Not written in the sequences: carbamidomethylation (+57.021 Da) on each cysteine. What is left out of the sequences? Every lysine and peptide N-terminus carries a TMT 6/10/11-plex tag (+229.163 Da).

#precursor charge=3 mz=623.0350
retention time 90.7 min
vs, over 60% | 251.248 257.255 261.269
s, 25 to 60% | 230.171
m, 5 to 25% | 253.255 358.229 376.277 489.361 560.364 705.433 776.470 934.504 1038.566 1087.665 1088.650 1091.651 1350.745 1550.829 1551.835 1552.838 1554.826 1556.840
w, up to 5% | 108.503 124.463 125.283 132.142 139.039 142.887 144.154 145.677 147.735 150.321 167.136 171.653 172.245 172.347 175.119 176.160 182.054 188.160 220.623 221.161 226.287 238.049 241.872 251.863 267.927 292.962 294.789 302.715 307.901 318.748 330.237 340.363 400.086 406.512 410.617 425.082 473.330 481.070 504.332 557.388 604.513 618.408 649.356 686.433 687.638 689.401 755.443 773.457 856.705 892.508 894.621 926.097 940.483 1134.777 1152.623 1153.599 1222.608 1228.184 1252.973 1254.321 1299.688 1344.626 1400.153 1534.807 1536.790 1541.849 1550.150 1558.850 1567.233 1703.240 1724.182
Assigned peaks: {"230.171": "intact tag", "330.237": "a1", "358.229": "b1", "376.277": "y1", "489.361": "y2", "618.408": "y3", "705.433": "y4", "755.443": "y9^2", "776.470": "y5", "1038.566": "y7", "1152.623": "y8"}
Possible sequences: {"QKNFDASEIK": "good"}
Mods: only the fixed ones; Calculated monoisotopic mass: 1866.0819 Da; Mass error: +0.7 ppm; Share of listed intensity explained: 17%; Backbone bonds with an ion: 8 of 9; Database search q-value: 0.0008; From protein: Uncharacterized protein (MGAL_10B077567, A0A8B6HIW0); Residues: 119-128; Neutral mass: 1866.083 Da; Residues the ladder does not order: F4-D5

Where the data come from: Organism: Mytilus galloprovincialis. The sample: run type: fraction series; material: gills; mixed conditions: control, solvent control (acetone) and TDCPP 10 µg/L at 7 and 28 days; extract: high pH reversed-phase peptide fraction; fraction: fraction 5. Protease used: trypsin. Mass spectrometer used: LTQ Orbitrap Elite.